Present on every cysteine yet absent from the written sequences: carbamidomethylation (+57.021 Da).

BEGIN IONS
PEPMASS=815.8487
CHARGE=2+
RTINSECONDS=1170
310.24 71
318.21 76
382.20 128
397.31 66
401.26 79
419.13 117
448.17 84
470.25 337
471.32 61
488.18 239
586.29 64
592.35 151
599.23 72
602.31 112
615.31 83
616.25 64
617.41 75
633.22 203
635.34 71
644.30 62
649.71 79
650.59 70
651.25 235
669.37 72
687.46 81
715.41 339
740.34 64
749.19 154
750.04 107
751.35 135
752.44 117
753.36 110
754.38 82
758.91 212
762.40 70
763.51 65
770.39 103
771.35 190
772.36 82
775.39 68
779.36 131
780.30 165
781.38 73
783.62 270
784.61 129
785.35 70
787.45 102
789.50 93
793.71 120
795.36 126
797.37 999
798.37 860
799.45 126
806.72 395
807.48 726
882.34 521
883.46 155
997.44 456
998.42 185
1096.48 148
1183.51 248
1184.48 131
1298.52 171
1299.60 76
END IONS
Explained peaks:
635.34  y5
795.36  y6
882.34  y7
997.44  y8
1096.48  y9
1183.51  y10
592.35  y10^2
1298.52  y11
649.71  y11^2
715.41  y12^2
758.91  y13^2
448.17  b4
749.19  b7
806.72  precursor-18^2
883.46  y7 13C
998.42  y8 13C
1184.48  y10 13C
1299.60  y11 13C
Putative peptide: NSMDSVDSCCSLKK
Estimated confidence: 0.99
Elemental formula: C62H107N19O26S3; Matched intensity: 33%; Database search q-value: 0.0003; Neutral mass: 1629.683 Da; Order taken from the database: C10-K14

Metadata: Sample details: run type: standard; material: synthetic tryptic peptide pool. Spectra were acquired by CID fragmentation; the instrument was Orbitrap Fusion ETD. The fragment scans are low resolution (about ±0.5 m/z). No biological sample was used; the peptides were synthesised.